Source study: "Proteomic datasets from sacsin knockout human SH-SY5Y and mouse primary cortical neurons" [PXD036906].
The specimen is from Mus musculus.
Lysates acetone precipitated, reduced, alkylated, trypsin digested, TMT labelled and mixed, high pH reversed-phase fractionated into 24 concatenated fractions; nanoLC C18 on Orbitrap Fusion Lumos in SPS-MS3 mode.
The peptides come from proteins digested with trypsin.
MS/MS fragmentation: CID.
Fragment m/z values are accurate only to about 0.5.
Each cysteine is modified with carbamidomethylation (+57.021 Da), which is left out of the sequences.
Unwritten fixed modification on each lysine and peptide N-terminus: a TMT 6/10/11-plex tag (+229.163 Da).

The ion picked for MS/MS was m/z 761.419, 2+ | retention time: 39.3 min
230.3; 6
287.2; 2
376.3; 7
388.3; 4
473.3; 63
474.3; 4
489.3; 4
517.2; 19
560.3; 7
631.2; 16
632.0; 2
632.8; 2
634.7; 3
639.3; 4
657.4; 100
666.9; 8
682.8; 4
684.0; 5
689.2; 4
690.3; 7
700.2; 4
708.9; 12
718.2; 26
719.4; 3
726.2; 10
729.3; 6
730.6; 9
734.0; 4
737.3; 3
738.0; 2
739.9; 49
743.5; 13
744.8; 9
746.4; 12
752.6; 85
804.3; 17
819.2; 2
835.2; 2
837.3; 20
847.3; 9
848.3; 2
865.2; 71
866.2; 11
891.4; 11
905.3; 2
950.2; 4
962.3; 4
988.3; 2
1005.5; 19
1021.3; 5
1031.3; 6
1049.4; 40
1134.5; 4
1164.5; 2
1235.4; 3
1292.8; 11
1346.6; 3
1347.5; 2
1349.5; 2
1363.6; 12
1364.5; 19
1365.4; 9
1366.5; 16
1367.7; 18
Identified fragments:
  376.3 y1
  388.3 b2
  473.3 y2
  474.3 y2 isotope
  489.3 a3
  517.2 b3
  560.3 y3
  631.2 b4
  639.3 y4-H2O
  657.4 y4
  690.3 a5
  700.2 b5-H2O
  718.2 b5
  719.4 b5 isotope
  752.6 parent-H2O++
  804.3 y5
  837.3 a6
  847.3 b6-H2O
  865.2 b6
  866.2 b6 isotope
  891.4 y6
  962.3 b7
  1005.5 y7
  1031.3 b8-H2O
  1049.4 b8
  1134.5 y8
Peptide matches: {"GTENSFPSPK": "very high, 99%"}
Modifications: only the fixed ones | Formula: C62[13C]8H110N14[15N]2O21 | Monoisotopic mass: 1520.8241 Da | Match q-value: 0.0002 | Order taken from the database: G1-T2